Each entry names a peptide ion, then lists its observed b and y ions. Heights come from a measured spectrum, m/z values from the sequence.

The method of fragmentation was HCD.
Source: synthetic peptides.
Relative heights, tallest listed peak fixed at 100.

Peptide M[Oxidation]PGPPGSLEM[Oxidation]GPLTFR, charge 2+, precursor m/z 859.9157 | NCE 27
<peaks>
    (175.12,5) = y1+
    (245.10,26) = b2+
    (302.12,14) = b3+
    (322.19,9) = y2+
    (399.17,6) = b4+
    (423.24,6) = y3+
    (660.83,12) = y12++
    (690.39,12) = y6+
    (709.36,100) = y13++
    (737.87,84) = y14++
    (786.40,23) = y15++
    (837.43,10) = y7+
    (966.47,11) = y8+
    (1079.56,7) = y9+
    (1166.59,6) = y10+
    (1223.61,11) = y11+
    (1320.66,44) = y12+
    (1417.71,32) = y13+
    (1474.74,20) = y14+
</peaks>

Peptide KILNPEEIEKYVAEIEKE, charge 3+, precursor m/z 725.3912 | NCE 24
<peaks>
    (853.43,50) = y14++
    (950.01,100) = b16++
    (966.99,100) = y16++
    (1023.54,50) = y17++
</peaks>

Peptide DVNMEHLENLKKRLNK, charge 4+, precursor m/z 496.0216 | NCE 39
<peaks>
    (147.11,100) = y1+
    (215.10,34) = b2+
    (261.16,23) = y2+
    (329.15,10) = b3+
    (329.72,6) = y5++
    (393.77,10) = y6++
    (450.31,7) = y7++
    (464.95,43) = y11+++
    (507.33,17) = y8++
    (507.97,7) = y12+++
    (530.34,37) = y4+
    (551.65,12) = y13+++
    (571.85,24) = y9++
    (589.66,15) = y14+++
    (628.40,54) = y10++
    (658.44,85) = y5+
    (696.93,73) = y11++
    (761.45,38) = y12++
    (786.53,33) = y6+
    (826.97,9) = y13++
    (899.61,15) = y7+
    (1013.66,18) = y8+
    (1142.70,23) = y9+
    (1255.78,10) = y10+
</peaks>

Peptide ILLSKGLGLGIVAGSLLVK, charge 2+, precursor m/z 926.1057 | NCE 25
<peaks>
    (147.11,8) = y1+
    (227.18,25) = b2+
    (359.27,17) = y3+
    (427.29,19) = b4+
    (555.39,18) = b5+
    (612.41,19) = b6+
    (616.40,18) = y6+
    (687.44,20) = y7+
    (690.43,16) = b15++
    (712.96,19) = y15++
    (725.49,34) = b7+
    (756.48,63) = y16++
    (786.51,26) = y8+
    (813.02,59) = y17++
    (895.60,24) = b9+
    (956.61,64) = y10+
    (1126.72,73) = y12+
    (1164.77,15) = b12+
    (1235.81,19) = b13+
    (1239.80,19) = y13+
    (1296.82,100) = y14+
    (1511.95,17) = y16+
    (1705.10,24) = b18+
</peaks>

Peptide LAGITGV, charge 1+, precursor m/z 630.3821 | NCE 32
<peaks>
    (118.09,3) = y1+
    (175.11,6) = y2+
    (185.13,24) = b2+
    (242.15,100) = b3+
    (276.16,40) = y3+
    (355.23,15) = b4+
    (389.24,3) = y4+
    (446.26,2) = y5+
    (456.28,12) = b5+
    (513.30,4) = b6+
    (517.30,2) = y6+
</peaks>

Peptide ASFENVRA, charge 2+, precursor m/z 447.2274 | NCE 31
<peaks>
    (159.08,18) = b2+
    (246.16,11) = y2+
    (345.22,10) = y3+
    (368.19,5) = y6++
    (459.27,62) = y4+
    (588.31,100) = y5+
    (735.38,60) = y6+
    (804.40,4) = b7+
    (822.41,23) = y7+
</peaks>

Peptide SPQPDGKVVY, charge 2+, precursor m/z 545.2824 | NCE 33
<peaks>
    (182.08,50) = y1+
    (185.09,36) = b2+
    (281.15,26) = y2+
    (313.15,25) = b3+
    (355.68,3) = b7++
    (389.21,6) = y7++
    (405.21,10) = b8++
    (410.20,2) = b4+
    (453.24,1) = y8++
    (454.75,4) = b9++
    (501.77,12) = y9++
    (508.31,2) = y4+
    (525.23,3) = b5+
    (565.33,11) = y5+
    (582.25,2) = b6+
    (680.36,6) = y6+
    (710.35,17) = b7+
    (777.41,100) = y7+
    (809.42,28) = b8+
    (905.47,3) = y8+
    (908.48,10) = b9+
</peaks>

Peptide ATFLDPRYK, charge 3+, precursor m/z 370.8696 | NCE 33
<peaks>
    (147.11,5) = y1+
    (173.09,6) = b2+
    (282.17,43) = y4++
    (310.18,3) = y2+
    (396.22,1) = y6++
    (466.28,7) = y3+
    (469.76,1) = y7++
    (563.33,100) = y4+
    (678.36,3) = y5+
    (791.44,3) = y6+
</peaks>